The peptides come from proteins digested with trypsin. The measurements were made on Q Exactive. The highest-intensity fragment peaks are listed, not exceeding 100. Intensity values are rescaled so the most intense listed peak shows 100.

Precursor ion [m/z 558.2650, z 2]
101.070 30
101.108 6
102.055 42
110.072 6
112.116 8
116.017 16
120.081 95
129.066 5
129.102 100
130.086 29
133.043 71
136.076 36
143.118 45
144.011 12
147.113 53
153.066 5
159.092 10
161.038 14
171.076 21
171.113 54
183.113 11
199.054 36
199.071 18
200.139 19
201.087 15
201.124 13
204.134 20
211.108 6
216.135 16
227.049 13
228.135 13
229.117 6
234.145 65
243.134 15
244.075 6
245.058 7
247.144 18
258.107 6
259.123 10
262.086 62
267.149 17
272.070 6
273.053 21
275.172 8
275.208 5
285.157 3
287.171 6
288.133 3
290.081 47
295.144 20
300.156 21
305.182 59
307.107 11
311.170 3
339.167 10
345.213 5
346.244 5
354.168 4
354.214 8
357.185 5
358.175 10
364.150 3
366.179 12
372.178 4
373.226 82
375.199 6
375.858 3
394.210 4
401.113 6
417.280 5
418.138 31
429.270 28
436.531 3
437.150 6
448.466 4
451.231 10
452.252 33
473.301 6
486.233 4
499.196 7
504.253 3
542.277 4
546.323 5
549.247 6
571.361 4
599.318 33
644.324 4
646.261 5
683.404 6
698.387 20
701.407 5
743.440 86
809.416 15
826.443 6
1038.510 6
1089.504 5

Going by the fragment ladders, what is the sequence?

From precursor m/z 558.2650 and charge 2+, the neutral mass comes to 1114.515 Da.

Reading from the C-terminal end, the y series starts at water plus a proton (19.018):
y1 147.113: +128.095 = K
y2 234.145: +87.032 = S
y3 305.182: +71.037 = A
y4 452.252: +147.070 = F
y5 599.318: +147.066 = F
y6 698.387: +99.069 = V
y7 826.443: +128.056 = Q
Final y -> MH+: 289.08 = a gap that could be C(+57.02) + E

Reading the b ions from the N-terminus, with a proton (1.007) as the start:
b2 290.081: +289.074 = a gap that could be C(+57.02) + E
b3 418.138: +128.057 = Q

The steps fix [289.074 Da]QVFFASK, where a mass stands for residues that they leave open.

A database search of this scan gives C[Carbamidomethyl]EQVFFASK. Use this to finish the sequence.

289.074 Da is C[Carbamidomethyl]E, whose residues add up to 289.073.
Total: 1114.512 Da calculated, 1114.515 Da from the precursor.

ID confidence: 0.99
Fragment annotation:
* 129.102 = y(1)-H2O
* 120.081 = imm F
* 133.043 = a(1)
* 234.145 = y(2)
* 262.086 = a(2)
* 305.182 = y(3)
* 147.113 = y(1)
* 290.081 = b(2)
* 102.055 = imm E
* 599.318 = y(5)
* 452.252 = y(4)
* 418.138 = b(3)
* 101.070 = imm Q
* 130.086 = y(1)-NH3
* 698.387 = y(6)
* 216.135 = y(2)-H2O
* 809.416 = y(7)-NH3
* 366.179 = FFA internal
* 499.196 = b(4)-H2O
* 826.443 = y(7)
* 272.070 = b(2)-H2O
* 401.113 = b(3)-NH3
* 287.171 = y(3)-H2O
* 101.108 = imm K
* 375.199 = QVF internal
* 646.261 = b(5)-H2O
* 394.210 = VFF internal